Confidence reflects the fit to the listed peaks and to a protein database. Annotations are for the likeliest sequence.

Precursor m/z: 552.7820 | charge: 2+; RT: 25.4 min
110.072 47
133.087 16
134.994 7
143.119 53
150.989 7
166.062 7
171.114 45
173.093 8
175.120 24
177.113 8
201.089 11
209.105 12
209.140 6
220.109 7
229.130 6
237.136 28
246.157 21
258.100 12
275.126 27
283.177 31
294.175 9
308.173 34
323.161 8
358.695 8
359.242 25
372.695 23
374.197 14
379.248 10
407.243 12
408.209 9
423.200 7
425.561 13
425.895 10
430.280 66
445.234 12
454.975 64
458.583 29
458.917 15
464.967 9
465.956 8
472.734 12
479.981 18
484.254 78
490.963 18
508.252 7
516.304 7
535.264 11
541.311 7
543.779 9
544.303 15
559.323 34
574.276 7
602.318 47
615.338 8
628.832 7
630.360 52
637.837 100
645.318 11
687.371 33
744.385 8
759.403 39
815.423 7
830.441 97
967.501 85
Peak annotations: {"175.120": "y1", "246.157": "y2", "359.242": "y3", "430.280": "y4", "559.323": "y5", "630.360": "y6", "759.403": "y7", "830.441": "y8", "967.501": "y9", "484.254": "y9++", "275.126": "b2", "229.130": "y2-NH3", "541.311": "y5-H2O", "543.779": "precursor-H2O++", "173.093": "internal-AE-CO", "201.089": "internal-AE", "209.105": "internal-HA", "110.072": "imm H"}
Top candidate: HHAEAEALAR
ID confidence: 0.99
Next best: none
Mods: none
Elemental formula: C46H73N17O15
Monoisotopic mass: 1103.5472 Da
Backbone bonds with an ion: 9 of 9
Source protein: Acyl-coenzyme A thioesterase MBLAC2 (MBLAC2, Q68D91)

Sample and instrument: Species of origin: Homo sapiens. The data were collected using HCD fragmentation.